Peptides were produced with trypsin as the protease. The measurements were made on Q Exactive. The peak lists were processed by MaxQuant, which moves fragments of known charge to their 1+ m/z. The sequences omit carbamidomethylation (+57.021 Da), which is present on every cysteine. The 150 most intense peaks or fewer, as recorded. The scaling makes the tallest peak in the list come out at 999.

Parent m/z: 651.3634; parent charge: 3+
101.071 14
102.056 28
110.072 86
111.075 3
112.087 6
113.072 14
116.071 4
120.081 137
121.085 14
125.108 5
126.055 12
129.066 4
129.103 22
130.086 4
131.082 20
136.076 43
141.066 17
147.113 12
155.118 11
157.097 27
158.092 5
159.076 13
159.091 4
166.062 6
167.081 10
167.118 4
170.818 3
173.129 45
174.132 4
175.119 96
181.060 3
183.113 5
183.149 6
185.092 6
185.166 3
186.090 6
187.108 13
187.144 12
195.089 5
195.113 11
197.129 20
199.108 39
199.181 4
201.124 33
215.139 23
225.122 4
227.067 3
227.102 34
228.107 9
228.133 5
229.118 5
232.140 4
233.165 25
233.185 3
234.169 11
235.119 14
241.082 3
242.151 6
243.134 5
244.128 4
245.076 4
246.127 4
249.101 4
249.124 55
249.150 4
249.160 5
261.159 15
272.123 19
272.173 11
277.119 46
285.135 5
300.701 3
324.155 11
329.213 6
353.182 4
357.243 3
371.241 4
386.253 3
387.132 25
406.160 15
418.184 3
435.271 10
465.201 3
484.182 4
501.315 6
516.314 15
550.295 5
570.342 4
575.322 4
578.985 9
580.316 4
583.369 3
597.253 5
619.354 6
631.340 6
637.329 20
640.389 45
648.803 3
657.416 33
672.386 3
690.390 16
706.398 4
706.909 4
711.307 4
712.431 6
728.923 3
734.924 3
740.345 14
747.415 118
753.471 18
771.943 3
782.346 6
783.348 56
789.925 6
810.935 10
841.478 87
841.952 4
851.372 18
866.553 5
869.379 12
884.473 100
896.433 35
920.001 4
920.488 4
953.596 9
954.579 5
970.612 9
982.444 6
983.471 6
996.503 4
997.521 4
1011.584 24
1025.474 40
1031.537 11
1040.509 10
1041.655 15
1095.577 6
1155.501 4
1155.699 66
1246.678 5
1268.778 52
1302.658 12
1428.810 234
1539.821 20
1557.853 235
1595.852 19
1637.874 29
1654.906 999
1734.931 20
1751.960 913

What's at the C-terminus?
Arginine (R)

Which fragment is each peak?
  175.119 y1 +R
  300.701 y5^2
  657.416 y6 +G
  329.213 y6^2
  970.612 y9 +SLL
  1041.655 y10 +A
  1155.699 y11 +N
  1268.778 y12 +L
  1428.810 y13 +C
  1557.853 y14 +E
  1654.906 y15 +P
  1751.960 y16 +P
  920.001 y17^2 +S
  201.124 b2 +LS
  158.092 y1-NH3
  583.369 y5-NH3
  640.389 y6-NH3
  753.471 y7-NH3
  866.553 y8-NH3
  953.596 y9-NH3
  706.398 y13-NH3^2
  1637.874 y15-NH3
  1734.931 y16-NH3
  183.113 b2-H2O
  173.129 a2
  129.103 int GV-CO
  131.082 int AS-CO
  141.066 int AS-H2O
  157.097 int GV
  159.076 int AS
  167.081 int SP-H2O
  167.118 int PP-CO
  185.092 int SP
  195.113 int PP
  199.108 int PE-CO
  227.102 int PE
  228.133 int LN
  324.155 int PPE
  387.132 int PEC
  102.056 E immonium
  112.087 R-NH3 immonium
  174.132 a2 iso1
  228.107 int PE iso1

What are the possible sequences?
{"LSPPECLNASLLGGVLRR": 0.99}

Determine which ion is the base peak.
Identity of m/z 1654.906: y15 - the last 15 residues (PECLNASLLGGVLRR), charge 1+.

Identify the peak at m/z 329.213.
m/z 329.213 = y6^2; the last 6 residues (GGVLRR), charge 2+.

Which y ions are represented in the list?
y1, y5, y6, y9, y10, y11, y12, y13, y14, y15, y16 and y17.